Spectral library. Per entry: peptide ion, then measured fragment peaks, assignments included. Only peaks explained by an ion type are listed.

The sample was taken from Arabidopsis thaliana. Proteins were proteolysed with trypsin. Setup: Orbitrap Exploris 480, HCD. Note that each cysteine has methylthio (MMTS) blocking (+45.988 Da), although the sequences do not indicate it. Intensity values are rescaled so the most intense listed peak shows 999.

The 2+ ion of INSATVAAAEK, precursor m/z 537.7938
129.10 346 y1-H2O
130.09 64 y1-NH3
147.11 150 y1
159.08 64 int SA
173.09 28 int AT
174.09 42 int NS-CO
200.14 194 a2
201.09 42 int AE
202.08 144 int NS
211.11 264 b2-NH3
214.12 48 int AAA
228.13 542 b2
242.11 59 int SAT-H2O
242.15 82 int VAA
254.15 36 int ATV-H2O
255.11 28 int NSA-H2O
258.15 96 y2-H2O
260.12 44 int SAT
272.16 59 int ATV
273.12 35 int NSA
276.16 120 y2
297.16 177 b3-H2O
298.14 58 b3-NH3
313.19 41 int VAAA
315.17 128 b3
343.16 51 int AAAE
343.20 97 int ATVA
347.19 254 y3
368.19 37 b4-H2O
369.18 32 b4-NH3
374.17 38 int NSAT
415.22 73 y9-H2O++
418.23 299 y4
489.27 524 y5
588.34 311 y6
689.38 675 y7
760.42 340 y8
829.44 89 y9-H2O
847.45 999 y9
943.49 100 y10-H2O
944.47 170 y10-NH3
961.50 551 y10
Confidence: 99%

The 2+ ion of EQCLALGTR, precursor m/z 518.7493
158.09 57 y1-NH3
175.12 88 y1
235.09 97 int CL-CO
240.10 561 b2-H2O
241.08 55 b2-NH3
258.11 208 b2
263.09 59 int CL
276.17 41 y2
316.16 83 y3-NH3
333.19 363 y3
334.13 39 int CLA
389.10 356 b3-H2O
407.11 42 b3
429.25 43 y4-NH3
445.22 32 y8-H2O++
446.27 463 y4
502.18 65 b4-H2O
630.40 293 y6
779.39 999 y7
890.42 51 y8-NH3
Confidence: 99%

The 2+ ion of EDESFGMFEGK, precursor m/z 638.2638
120.08 999 imm F
129.10 298 y1-H2O
130.09 57 y1-NH3
147.11 139 y1
186.12 55 y2-H2O
187.11 30 y2-NH3
189.07 29 int GM
204.13 398 y2
207.11 82 int SF-CO
217.08 255 a2
227.07 367 b2-H2O
235.11 44 int SF
245.08 234 b2
249.12 123 int FE-CO
277.12 136 int FE
292.13 41 int SFG
315.17 190 y3-H2O
332.11 35 int DES
333.18 221 y3
334.14 29 int FEG
336.14 97 int FGM
356.11 156 b3-H2O
374.12 35 b3
443.14 137 b4-H2O
465.18 45 int GMFE
480.25 350 y4
611.29 142 y5
647.23 67 b6-H2O
668.31 727 y6
815.38 348 y7
902.41 273 y8
1013.44 57 y9-H2O
1031.46 112 y9
1146.48 36 y10
Confidence: 99%

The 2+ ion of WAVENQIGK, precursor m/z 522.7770
129.10 174 y1-H2O
130.09 113 y1-NH3
143.12 165 int AV-CO
147.11 198 y1
159.09 999 imm W
171.11 53 int AV
186.12 52 y2-H2O
201.12 24 int VE-CO
204.13 284 y2
229.12 40 int VE
230.13 470 a2
243.11 133 int NQ
258.12 378 b2
317.22 167 y3
343.16 42 int VEN
354.14 53 int ENQ-H2O
356.19 27 int NQI
357.19 29 b3
372.15 87 int ENQ
414.20 38 int AVEN
427.27 25 y4-H2O
428.25 49 y4-NH3
445.28 61 y4
471.22 147 int VENQ
485.24 46 int ENQI
514.27 89 prec-NH3++
559.32 183 y5
583.25 42 b5-NH3
600.28 36 b5
670.35 102 y6-H2O
671.34 54 y6-NH3
688.36 373 y6
711.31 64 b6-NH3
728.34 21 b6
769.42 21 y7-H2O
770.41 30 y7-NH3
787.43 625 y7
841.44 30 y8-NH3
858.47 631 y8
Confidence: 99%